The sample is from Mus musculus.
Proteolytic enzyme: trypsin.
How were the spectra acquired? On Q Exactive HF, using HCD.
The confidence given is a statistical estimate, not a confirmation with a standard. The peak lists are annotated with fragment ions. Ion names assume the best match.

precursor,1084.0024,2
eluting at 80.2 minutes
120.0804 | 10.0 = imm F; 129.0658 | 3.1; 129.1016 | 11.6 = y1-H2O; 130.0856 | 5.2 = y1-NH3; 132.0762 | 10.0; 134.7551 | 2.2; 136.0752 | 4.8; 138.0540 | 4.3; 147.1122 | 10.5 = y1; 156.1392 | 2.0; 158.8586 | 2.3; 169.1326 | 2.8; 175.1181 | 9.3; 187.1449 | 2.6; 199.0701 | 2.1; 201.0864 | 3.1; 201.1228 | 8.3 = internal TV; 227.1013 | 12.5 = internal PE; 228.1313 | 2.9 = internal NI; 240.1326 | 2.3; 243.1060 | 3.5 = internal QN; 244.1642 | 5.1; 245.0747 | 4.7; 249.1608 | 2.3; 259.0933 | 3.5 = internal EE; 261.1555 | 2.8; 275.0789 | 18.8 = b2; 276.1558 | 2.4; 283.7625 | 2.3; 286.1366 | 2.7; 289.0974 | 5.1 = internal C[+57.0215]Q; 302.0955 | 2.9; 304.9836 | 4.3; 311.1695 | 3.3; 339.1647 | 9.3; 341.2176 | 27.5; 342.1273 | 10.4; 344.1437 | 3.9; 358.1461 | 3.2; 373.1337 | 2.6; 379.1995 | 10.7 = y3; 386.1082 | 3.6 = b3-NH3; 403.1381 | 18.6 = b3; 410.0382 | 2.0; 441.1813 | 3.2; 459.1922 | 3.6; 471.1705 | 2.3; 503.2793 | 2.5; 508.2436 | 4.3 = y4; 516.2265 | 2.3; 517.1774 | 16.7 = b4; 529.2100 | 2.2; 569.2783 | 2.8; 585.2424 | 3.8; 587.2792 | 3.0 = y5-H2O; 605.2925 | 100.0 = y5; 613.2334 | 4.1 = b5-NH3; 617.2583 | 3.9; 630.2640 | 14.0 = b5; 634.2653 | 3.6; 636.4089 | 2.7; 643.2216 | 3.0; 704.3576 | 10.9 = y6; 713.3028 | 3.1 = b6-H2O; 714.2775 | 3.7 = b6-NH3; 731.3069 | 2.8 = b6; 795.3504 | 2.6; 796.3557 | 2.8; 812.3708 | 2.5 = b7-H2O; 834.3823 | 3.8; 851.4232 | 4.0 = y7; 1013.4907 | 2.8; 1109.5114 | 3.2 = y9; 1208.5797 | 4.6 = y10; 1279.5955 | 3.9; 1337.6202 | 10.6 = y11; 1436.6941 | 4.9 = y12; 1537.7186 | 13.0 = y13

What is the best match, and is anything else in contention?
NC[+57.0215]QNITVEVEEFVPEMTK
Assignment confidence: confident

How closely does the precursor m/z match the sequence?
The error is -3.3 ppm relative to the theoretical m/z of 1084.0059.

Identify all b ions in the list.
b2, b3, b4, b5 and b6.

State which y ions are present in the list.
y1, y3, y4, y5, y6, y7, y9, y10, y11, y12 and y13.

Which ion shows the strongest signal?
That's y5 at m/z 605.2925, in other words the last 5 residues (PEMTK), charge 1+.